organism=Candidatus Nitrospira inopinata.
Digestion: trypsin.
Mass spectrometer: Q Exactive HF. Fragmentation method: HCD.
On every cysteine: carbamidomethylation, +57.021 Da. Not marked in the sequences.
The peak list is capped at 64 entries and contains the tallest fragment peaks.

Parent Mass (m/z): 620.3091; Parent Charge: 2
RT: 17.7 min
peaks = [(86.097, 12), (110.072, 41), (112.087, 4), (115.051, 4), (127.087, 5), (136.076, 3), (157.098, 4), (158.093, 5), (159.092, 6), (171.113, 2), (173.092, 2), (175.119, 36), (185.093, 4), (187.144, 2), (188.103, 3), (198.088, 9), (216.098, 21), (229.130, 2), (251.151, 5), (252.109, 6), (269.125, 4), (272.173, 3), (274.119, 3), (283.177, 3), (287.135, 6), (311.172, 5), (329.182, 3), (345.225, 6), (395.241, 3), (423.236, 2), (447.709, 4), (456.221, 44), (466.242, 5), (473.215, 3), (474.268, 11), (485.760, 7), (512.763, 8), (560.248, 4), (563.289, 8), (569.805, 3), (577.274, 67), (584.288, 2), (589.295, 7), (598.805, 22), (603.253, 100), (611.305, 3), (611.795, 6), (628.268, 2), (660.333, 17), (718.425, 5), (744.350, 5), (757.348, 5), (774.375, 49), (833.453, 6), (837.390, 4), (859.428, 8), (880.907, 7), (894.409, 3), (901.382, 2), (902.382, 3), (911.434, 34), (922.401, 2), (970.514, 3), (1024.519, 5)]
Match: [Carbamyl]-ATLHNADEVAR - 0.85
Modifications: carbamylation on the N-terminus
Elemental formula: C50H82N18O19
Matched intensity: 55%
Cleavages seen: 9 of 10
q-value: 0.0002
Species: Candidatus Nitrospira
Ions assigned: 175.12 y(1) | 345.23 y(3) | 474.27 y(4) | 589.30 y(5) | 660.33 y(6) | 774.38 y(7) | 911.43 y(8) | 456.22 y(8)++ | 1024.52 y(9) | 512.76 y(9)++ | 563.29 y(10)++ | 115.05 b(1) | 216.10 b(2) | 329.18 b(3) | 466.24 b(4) | 158.09 y(1)-NH3 | 229.13 y(2)-NH3 | 757.35 y(7)-NH3 | 894.41 y(8)-NH3 | 447.71 y(8)-NH3++ | 198.09 b(2)-H2O | 311.17 b(3)-H2O | 188.10 a(2) | 611.31 precursor-H2O++ | 611.80 precursor-NH3++ | 171.11 int VA | 251.15 int LH | 252.11 int HN | 86.10 L/I immonium | 110.07 H immonium | 112.09 R-NH3 immonium